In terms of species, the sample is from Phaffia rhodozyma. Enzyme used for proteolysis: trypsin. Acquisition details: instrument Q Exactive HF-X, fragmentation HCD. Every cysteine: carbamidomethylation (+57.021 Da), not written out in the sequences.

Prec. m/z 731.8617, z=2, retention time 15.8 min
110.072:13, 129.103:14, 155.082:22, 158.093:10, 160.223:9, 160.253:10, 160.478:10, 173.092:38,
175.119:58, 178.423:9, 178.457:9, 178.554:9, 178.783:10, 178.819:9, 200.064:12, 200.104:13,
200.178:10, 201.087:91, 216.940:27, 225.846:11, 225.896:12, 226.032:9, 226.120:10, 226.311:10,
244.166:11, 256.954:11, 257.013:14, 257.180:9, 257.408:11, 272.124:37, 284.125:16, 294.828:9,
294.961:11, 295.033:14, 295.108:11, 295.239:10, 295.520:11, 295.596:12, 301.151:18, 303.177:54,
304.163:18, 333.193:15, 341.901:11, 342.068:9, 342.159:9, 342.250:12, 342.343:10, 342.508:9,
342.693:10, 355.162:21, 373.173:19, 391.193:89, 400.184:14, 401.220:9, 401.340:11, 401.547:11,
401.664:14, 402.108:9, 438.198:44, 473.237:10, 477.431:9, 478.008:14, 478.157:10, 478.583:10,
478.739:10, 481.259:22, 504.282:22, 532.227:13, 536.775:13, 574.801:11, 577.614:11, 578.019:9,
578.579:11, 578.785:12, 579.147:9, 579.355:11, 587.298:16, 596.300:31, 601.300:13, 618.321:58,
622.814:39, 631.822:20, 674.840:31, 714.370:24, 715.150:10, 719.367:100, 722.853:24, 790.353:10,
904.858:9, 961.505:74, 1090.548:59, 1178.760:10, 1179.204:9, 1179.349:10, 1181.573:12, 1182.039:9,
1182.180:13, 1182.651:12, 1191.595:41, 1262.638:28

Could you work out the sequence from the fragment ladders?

The precursor's neutral mass is 1461.709 Da, given m/z 731.8617 and charge 2+.

y series read C-terminus first; origin at water plus a proton (19.018):
y1 175.119: +156.101 = R
y2 304.163: +129.044 = E
y3 391.193: +87.030 = S
y4 504.282: +113.089 = L/I
y5 618.321: +114.039 = N
y6 719.367: +101.046 = T
y ion 961.505: +242.138 = a gap that could be E + L/I, or K + N
y ion 1090.548: +129.043 = E
y ion 1191.595: +101.047 = T
y ion 1262.638: +71.043 = A
Final y -> MH+: 200.08 = a gap that could be A + E

b series from the N-terminal end, starting value H+ (1.007):
b2 201.087: +200.080 = a gap that could be A + E
b3 272.124: +71.037 = A
b4 373.173: +101.049 = T

Reading, N- to C-terminus: [200.080]ATE[242.138]TNLSER (unresolved stretches are given as masses). Read L as L or I.

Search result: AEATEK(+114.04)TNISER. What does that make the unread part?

Gap 200.080 -> AE (200.080)
Gap 242.138 -> K(+114.04) (242.138)
Whole peptide: calculated 1461.706 Da, measured 1461.709.

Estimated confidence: 99%
Annotated peaks:
158.093,y1-17
173.092,a2
175.119,y1
201.087,b2
272.124,b3
304.163,y2
355.162,b4-18
373.173,b4
391.193,y3
473.237,internal TEK(+114.04)
481.259,y7^2+
504.282,y4
587.298,y9-18^2+
596.300,y9^2+
618.321,y5
622.814,y10-18^2+
631.822,y10^2+
719.367,y6
722.853,precursor-18^2+
961.505,y7
1090.548,y8
1191.595,y9
1262.638,y10